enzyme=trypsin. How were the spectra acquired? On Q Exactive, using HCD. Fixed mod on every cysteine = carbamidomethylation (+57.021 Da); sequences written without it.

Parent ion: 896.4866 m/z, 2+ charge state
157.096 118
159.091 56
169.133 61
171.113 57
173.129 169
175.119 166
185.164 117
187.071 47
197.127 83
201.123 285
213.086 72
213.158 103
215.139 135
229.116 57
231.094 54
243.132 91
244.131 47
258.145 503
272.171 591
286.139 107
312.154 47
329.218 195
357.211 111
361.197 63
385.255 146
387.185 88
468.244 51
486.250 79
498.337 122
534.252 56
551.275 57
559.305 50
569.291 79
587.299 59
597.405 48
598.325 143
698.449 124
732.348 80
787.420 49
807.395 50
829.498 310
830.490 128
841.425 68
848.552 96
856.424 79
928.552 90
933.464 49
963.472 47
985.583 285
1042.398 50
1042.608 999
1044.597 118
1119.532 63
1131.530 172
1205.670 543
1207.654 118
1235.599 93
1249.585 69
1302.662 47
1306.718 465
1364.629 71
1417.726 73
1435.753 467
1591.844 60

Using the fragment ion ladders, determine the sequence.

The precursor at m/z 896.4866 with charge 2+ has a neutral mass of 1790.959 Da.

y series, read from the C-terminus, beginning at water plus a proton (19.018):
y1 175.119: +156.101 = R
y2 272.171: +97.052 = P
y3 385.255: +113.084 = L/I
y4 498.337: +113.082 = L/I
y5 597.405: +99.068 = V
y6 698.449: +101.044 = T
y7 829.498: +131.049 = M
y8 928.552: +99.054 = V
y9 985.583: +57.031 = G
y10 1042.608: +57.025 = G
y11 1205.670: +163.062 = Y
y12 1306.718: +101.048 = T
y13 1435.753: +129.035 = E
y? 1591.844: +156.091 = tentatively R, or G + V, order unknown
Last y -> MH+ (whole peptide): 200.12 = tentatively L/I + S, or T + V, order unknown

Start at 1.007 (a proton) and follow the b series from the N-terminus:
b2 201.123: +200.116 = tentatively L/I + S, or T + V, order unknown
b3 258.145: +57.022 = G
b4 357.211: +99.066 = V
b5 486.250: +129.039 = E
b6 587.299: +101.049 = T
b8 807.395: +220.096 = tentatively G + Y, order unknown
b10 963.472: +156.077 = tentatively G + V, order unknown

Together the steps give <200.116>GVETYGGVMTVLLPR, with each open stretch written as its mass. L stands for leucine or isoleucine, which have the same mass.

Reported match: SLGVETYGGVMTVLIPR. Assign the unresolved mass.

SL accounts for the 200.116 gap (calc. 200.116).
Its calculated mass is 1790.960 Da, and the precursor gives 1790.959.

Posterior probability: 0.99
Labelled peaks: internal GV (157.096) | internal LG (171.113) | a2 (173.129) | y1 (175.119) | internal VL-CO (185.164) | b2 (201.123) | internal VL (213.158) | internal VE (229.116) | b3 (258.145) | y2 (272.171) | internal GVE (286.139) | a4 (329.218) | b4 (357.211) | y3 (385.255) | internal GVET (387.185) | b5-H2O (468.244) | b5 (486.250) | y4 (498.337) | a6 (559.305) | b6-H2O (569.291) | b6 (587.299) | y5 (597.405) | y6 (698.449) | b7-H2O (732.348) | y15-H2O++ (787.420) | b8 (807.395) | y7 (829.498) | y8 (928.552) | b10 (963.472) | y9 (985.583) | y10 (1042.608) | y11 (1205.670) | y12 (1306.718) | y13-H2O (1417.726) | y13 (1435.753) | y15 (1591.844)